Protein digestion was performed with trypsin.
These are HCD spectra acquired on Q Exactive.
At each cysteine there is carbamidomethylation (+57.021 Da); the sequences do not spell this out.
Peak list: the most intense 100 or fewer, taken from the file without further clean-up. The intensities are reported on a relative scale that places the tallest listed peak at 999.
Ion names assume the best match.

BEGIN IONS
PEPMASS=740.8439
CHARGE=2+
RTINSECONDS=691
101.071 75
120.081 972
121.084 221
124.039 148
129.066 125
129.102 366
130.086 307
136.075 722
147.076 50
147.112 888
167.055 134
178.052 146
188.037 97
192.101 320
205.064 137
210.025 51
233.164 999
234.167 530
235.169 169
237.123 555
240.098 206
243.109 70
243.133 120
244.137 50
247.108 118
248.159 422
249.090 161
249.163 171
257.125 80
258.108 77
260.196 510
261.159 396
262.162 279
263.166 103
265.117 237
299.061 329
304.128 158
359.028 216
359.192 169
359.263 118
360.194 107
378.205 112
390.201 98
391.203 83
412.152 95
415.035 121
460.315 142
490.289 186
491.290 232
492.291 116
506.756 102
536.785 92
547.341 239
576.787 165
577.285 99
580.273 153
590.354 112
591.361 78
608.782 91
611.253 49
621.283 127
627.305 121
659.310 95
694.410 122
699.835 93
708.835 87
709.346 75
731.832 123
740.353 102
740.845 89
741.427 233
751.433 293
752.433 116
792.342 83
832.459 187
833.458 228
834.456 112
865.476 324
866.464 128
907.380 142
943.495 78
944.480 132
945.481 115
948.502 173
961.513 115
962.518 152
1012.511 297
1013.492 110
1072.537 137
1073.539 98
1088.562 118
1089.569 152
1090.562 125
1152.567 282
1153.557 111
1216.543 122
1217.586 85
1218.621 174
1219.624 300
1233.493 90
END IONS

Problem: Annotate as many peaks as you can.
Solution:
- 120.08: imm(F)
- 147.11: y1
- 136.08: imm(Y)
- 237.12: a2
- 260.20: y2
- 129.10: y1-18
- 865.48: y8
- 130.09: y1-17
- 1012.51: y9
- 751.43: y7
- 1152.57: y11-64
- 547.34: y5
- 265.12: b2
- 121.08: imm(F) iso1
- 576.79: y11-64^2
- 304.13: b3-18
- 580.27: y10^2
- 460.32: y4
- 731.83: prec-18^2
- 694.41: y6
- 359.26: y3
- 247.11: b2-18
- 752.43: y7 iso1
- 506.76: y9^2
- 577.29: y11-64^2 iso1
- 659.31: y12^2
- 608.78: y11^2
- 740.85: prec^2

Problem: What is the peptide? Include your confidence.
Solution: YTGM(+15.99)M(+15.99)NGFSTVIK
Confidence in the match: firm
Close rivals: none close

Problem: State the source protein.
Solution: Mitochondrial substrate carrier family protein N (mcfN, Q54BF6, Dictyostelium discoideum), residues 45 to 57.

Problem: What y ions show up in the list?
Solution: y1, y2, y3, y4, y5, y6, y7, y8, y9, y10, y11 and y12.